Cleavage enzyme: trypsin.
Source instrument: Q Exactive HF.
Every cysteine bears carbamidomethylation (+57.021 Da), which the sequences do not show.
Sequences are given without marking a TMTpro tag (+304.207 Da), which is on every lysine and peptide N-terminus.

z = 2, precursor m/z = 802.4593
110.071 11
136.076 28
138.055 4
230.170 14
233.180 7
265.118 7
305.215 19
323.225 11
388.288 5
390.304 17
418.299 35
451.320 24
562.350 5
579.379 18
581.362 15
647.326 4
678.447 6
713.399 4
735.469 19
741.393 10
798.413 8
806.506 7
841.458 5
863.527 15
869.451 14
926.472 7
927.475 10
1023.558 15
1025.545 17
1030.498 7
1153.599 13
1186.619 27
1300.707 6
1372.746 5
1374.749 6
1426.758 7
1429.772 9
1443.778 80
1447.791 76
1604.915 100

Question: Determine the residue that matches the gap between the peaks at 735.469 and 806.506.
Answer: The observed gap, 71.037, agrees with the residue mass of alanine (A), 71.037.

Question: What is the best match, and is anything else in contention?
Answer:
1. IYCGAGVQK (0.99)

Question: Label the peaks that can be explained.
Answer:
451.320: y1
579.379: y2
678.447: y3
735.469: y4
806.506: y5
863.527: y6
1023.558: y7
1186.619: y8
418.299: b1
581.362: b2
741.393: b3
798.413: b4
869.451: b5
926.472: b6
1025.545: b7
1153.599: b8
562.350: y2-NH3
390.304: a1
713.399: a3
841.458: a5
136.076: imm. Y
305.215: cleaved tag

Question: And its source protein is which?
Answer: Protein-L-isoaspartate O-methyltransferase domain-containing protein 1 (Pcmtd1, A0A8I5YBY9), residues 170 to 178.